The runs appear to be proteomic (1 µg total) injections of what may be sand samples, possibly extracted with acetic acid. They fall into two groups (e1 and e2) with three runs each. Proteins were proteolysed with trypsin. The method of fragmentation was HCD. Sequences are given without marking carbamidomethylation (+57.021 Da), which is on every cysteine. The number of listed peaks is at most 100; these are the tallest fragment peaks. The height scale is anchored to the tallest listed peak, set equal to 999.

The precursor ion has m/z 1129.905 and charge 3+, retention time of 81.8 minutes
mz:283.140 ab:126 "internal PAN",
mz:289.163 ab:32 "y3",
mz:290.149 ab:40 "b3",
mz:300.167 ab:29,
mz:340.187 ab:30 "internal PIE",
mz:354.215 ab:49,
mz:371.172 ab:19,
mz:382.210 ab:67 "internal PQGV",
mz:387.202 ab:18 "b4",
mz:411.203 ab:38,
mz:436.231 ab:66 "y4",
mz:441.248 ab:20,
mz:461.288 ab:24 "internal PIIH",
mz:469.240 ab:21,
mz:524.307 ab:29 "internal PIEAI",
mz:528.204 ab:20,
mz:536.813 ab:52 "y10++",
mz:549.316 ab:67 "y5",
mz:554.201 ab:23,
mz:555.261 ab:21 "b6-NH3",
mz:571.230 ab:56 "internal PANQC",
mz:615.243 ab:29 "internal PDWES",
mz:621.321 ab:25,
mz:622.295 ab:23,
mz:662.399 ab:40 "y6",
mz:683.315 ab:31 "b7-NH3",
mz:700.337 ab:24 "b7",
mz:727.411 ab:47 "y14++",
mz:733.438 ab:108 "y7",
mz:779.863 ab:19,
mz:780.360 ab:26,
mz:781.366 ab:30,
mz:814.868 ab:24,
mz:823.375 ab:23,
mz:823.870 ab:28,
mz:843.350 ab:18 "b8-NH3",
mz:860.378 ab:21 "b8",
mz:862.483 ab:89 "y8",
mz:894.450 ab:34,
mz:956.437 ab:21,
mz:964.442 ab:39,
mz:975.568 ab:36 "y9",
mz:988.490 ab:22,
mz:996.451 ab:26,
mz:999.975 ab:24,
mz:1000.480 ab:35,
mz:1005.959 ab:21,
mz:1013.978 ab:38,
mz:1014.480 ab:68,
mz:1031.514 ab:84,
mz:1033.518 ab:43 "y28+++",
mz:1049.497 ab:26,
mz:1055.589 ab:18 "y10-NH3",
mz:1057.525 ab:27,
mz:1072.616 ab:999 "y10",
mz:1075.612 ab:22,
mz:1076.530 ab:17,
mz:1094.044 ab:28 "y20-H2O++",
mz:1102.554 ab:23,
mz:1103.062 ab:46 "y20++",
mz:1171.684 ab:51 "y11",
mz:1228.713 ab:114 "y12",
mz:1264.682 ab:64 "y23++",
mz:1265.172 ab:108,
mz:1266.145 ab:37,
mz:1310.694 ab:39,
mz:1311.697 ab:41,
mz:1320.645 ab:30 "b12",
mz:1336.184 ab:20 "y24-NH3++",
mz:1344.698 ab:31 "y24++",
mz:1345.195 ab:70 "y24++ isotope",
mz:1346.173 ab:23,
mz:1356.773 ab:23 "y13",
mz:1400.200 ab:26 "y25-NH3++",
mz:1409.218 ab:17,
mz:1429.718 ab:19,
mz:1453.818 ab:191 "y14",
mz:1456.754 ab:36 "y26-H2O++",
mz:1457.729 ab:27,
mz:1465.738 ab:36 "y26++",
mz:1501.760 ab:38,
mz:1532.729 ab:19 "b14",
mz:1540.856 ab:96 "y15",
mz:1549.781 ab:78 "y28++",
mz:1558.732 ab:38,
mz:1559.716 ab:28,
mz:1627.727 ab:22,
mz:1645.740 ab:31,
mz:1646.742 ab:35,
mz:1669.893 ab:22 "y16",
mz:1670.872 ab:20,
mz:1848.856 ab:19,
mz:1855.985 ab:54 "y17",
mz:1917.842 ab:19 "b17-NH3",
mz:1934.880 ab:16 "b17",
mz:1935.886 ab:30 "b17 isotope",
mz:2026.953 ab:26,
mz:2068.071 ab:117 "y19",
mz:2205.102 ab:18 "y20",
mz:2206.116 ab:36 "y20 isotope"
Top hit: FAAPANQCPIIHPDWESPQGVPIEAIIFGGR, probability 99%
Formula: C155H231N41O43S; Monoisotopic mass: 3386.6870 Da; Matched intensity: 69%; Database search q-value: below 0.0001; Neutral mass: 3386.693 Da; Order not shown by the fragments: F1-A3, N6-Q7, P9-I11, P13-D14, G29-R31